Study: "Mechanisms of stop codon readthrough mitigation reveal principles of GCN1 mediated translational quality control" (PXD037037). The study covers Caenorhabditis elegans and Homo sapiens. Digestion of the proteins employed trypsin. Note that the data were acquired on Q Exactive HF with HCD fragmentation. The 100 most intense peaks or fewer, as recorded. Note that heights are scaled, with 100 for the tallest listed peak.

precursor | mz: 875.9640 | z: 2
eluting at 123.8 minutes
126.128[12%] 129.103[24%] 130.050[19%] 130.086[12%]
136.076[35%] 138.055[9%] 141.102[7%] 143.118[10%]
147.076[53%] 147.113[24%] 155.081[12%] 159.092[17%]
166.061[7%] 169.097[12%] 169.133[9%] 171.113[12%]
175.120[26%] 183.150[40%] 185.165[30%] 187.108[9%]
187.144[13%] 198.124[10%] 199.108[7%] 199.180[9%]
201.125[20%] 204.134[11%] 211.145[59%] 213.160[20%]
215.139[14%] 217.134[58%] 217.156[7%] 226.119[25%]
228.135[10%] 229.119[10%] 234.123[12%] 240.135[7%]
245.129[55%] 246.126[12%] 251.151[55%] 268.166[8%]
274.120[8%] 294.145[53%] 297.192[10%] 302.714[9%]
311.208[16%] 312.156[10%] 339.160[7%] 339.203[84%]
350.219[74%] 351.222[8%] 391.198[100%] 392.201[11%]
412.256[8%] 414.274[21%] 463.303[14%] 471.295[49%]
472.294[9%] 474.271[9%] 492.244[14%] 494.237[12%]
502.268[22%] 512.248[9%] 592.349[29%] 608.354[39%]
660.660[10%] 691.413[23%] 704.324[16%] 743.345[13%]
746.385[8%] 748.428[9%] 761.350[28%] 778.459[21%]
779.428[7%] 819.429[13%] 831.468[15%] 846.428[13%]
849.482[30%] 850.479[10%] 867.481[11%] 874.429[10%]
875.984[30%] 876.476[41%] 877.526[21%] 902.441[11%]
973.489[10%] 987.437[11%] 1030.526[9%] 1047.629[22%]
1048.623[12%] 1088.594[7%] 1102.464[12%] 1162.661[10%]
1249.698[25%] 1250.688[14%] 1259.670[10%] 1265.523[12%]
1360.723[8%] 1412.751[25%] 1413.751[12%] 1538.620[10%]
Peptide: LHVIEVGTPAAGNTPFQ, probability 0.99
Modified residues: none
Calculated mass: 1749.9050 Da
Precursor mass error: +4.8 ppm
Bonds covered: 11 of 16
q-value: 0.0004
Protein match: Probable clathrin heavy chain 1 (chc-1, P34574)
Position in protein: 226-242
Organism: Caenorhabditis elegans
Observed mass: 1749.913 Da
Peptide ends: one end was not made by the enzyme
Fragment matches: 391.198: y(3); 350.219: b(3); 251.151: b(2); 147.076: y(1); 294.145: y(2); 849.482: b(8); 592.349: b(5); 691.413: b(6); 130.050: y(1)-NH3; 831.468: b(8)-H2O; 492.244: y(4); 463.303: b(4); 902.441: y(9); 392.201: y(3) iso1; 850.479: b(8) iso1; 1259.670: b(13); 748.428: b(7); 512.248: internal-PAAGNT; 351.222: b(3) iso1; 1360.723: b(14); 240.135: internal-PAA